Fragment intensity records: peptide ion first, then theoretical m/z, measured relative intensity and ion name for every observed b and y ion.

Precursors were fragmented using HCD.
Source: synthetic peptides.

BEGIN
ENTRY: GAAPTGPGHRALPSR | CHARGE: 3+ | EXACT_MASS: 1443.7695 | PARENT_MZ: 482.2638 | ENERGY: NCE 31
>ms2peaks
[129.066,150] [b2], [175.119,20] [y1],
[200.103,60] [b3], [359.204,20] [y3],
[495.783,90] [y9 2+], [524.294,340] [y10 2+],
[543.325,10] [y5], [574.818,530] [y11 2+],
[623.344,1000] [y12 2+], [658.863,140] [y13 2+]
END

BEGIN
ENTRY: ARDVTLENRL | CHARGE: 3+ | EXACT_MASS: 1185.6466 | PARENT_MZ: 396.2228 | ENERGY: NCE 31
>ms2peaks
[132.102,30] [y1], [172.090,20] [b3 2+],
[228.146,60] [b2], [272.148,80] [b5 2+],
[288.203,20] [y2], [343.172,450] [b3],
[402.246,470] [y3], [442.241,370] [b4],
[531.289,1000] [y4], [543.289,440] [b5],
[644.373,350] [y5], [656.373,80] [b6],
[745.420,30] [y6]
END

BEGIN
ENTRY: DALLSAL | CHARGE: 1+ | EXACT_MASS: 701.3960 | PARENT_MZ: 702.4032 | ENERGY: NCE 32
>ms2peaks
[132.102,20] [y1], [187.071,280] [b2],
[203.139,80] [y2], [290.171,40] [y3],
[300.155,1000] [b3], [403.255,50] [y4],
[413.239,120] [b4], [500.271,60] [b5],
[571.309,30] [b6]
END

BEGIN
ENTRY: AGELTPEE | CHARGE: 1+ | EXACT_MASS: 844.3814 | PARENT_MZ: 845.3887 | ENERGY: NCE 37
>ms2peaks
[129.066,170] [b2], [148.060,20] [y1],
[258.108,500] [b3], [277.103,160] [y2],
[371.193,70] [b4], [374.156,1000] [y3],
[472.240,50] [b5], [475.203,110] [y4]
END

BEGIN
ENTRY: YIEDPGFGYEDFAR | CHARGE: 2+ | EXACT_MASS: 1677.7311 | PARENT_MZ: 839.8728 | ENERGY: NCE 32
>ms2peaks
[175.119,60] [y1], [246.156,20] [y2],
[277.155,310] [b2], [393.224,200] [y3],
[406.197,50] [b3], [508.251,80] [y4],
[521.224,60] [b4], [579.764,240] [y10 2+],
[637.294,70] [y5], [800.357,60] [y6],
[822.367,10] [b7], [857.379,290] [y7],
[1004.447,100] [y8], [1061.469,170] [y9],
[1158.521,1000] [y10], [1273.548,80] [y11],
[1402.591,130] [y12]
END

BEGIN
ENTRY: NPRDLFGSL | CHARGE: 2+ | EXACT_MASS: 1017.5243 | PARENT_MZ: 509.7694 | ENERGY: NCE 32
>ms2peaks
[132.102,890] [y1], [219.134,680] [y2],
[242.119,50] [b4 2+], [276.155,100] [y3],
[298.661,50] [b5 2+], [368.204,50] [b3],
[372.195,40] [b6 2+], [400.706,70] [b7 2+],
[423.224,30] [y4], [452.748,30] [y8 2+],
[483.231,280] [b4], [596.315,670] [b5],
[743.383,750] [b6], [800.405,1000] [b7],
[807.436,60] [y7], [887.437,610] [b8],
[904.489,90] [y8]
END

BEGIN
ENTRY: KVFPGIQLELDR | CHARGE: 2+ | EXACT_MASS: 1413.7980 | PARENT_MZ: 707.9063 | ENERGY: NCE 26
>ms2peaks
[175.119,80] [y1], [228.171,90] [b2],
[375.239,310] [b3], [403.230,40] [y3],
[520.790,270] [y9 2+], [532.273,10] [y4],
[594.325,770] [y10 2+], [642.397,30] [b6],
[645.357,40] [y5], [770.456,10] [b7],
[773.415,100] [y6], [886.499,20] [y7],
[943.521,90] [y8], [1012.583,30] [b9],
[1040.573,1000] [y9], [1187.642,380] [y10],
[1240.694,50] [b11], [1286.710,130] [y11]
END

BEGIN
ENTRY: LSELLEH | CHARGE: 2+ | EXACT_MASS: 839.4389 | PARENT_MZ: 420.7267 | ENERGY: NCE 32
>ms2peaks
[156.077,1000] [y1], [201.123,150] [b2],
[285.119,400] [y2], [330.166,290] [b3],
[398.203,270] [y3], [443.250,70] [b4],
[511.287,190] [y4], [640.330,120] [y5],
[727.362,380] [y6]
END

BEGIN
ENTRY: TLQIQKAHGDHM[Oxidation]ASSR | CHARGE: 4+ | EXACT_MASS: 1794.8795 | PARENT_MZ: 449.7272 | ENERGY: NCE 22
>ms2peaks
[215.139,167] [b2], [284.131,51] [y5 2+],
[338.479,13] [y9 3+], [343.198,38] [b3],
[349.183,26] [y3], [352.661,38] [y6 2+],
[420.220,64] [y4], [438.685,26] [y8 2+],
[447.542,51] [y12 3+], [459.563,51] [b12 3+],
[483.242,26] [b13 3+], [485.237,256] [y13 3+],
[527.923,1000] [y14 3+], [542.733,13] [y10 2+],
[565.618,64] [y15 3+], [615.323,51] [b11 2+],
[670.810,26] [y12 2+]
END

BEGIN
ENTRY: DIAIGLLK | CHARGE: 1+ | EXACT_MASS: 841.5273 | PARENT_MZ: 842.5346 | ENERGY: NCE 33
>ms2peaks
[147.113,170] [y1], [229.118,310] [b2],
[260.197,290] [y2], [300.155,720] [b3],
[373.281,200] [y3], [413.239,120] [b4],
[430.302,750] [y4], [470.261,1000] [b5],
[543.386,370] [y5], [583.345,490] [b6],
[614.424,280] [y6], [696.429,80] [b7],
[727.508,110] [y7]
END